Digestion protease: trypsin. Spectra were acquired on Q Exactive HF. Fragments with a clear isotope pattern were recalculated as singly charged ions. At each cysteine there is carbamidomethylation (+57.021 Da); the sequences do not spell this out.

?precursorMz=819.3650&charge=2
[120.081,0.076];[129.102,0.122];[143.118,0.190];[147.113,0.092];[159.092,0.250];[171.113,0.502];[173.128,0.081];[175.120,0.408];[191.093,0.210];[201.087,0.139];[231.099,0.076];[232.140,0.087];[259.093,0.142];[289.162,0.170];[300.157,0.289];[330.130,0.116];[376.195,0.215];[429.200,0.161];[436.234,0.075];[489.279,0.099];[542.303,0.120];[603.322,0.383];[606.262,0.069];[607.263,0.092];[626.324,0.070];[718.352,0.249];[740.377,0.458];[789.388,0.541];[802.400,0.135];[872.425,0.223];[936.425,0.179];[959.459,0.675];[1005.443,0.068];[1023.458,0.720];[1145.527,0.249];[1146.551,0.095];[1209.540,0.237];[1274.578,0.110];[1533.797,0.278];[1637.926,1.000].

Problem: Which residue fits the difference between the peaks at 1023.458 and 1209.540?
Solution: The spacing comes out at 186.082. That corresponds to tryptophan (W), residue mass 186.079.

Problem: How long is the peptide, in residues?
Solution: The peptide has 15 residues.

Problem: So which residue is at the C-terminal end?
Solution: R = arginine.

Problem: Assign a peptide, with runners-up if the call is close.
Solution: VAEEWSM[Oxidation]ADNLSGGR
Confidence: 99%
Not ruled out: none close

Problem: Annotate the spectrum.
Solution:
1023.458 y10
959.459 y10-CH4SO
789.388 y8
171.113 b2
175.120 y1
603.322 y6
300.157 b3
159.092 W immonium
718.352 y7
1209.540 y11
872.425 y9-CH4SO
376.195 y4
143.118 a2
936.425 y9
289.162 y3
429.200 b4
259.093 EE internal
201.087 AE internal
330.130 AEE internal
1274.578 y12-CH4SO
489.279 y5
232.140 y2
231.099 EE-CO internal
1005.443 y10-H2O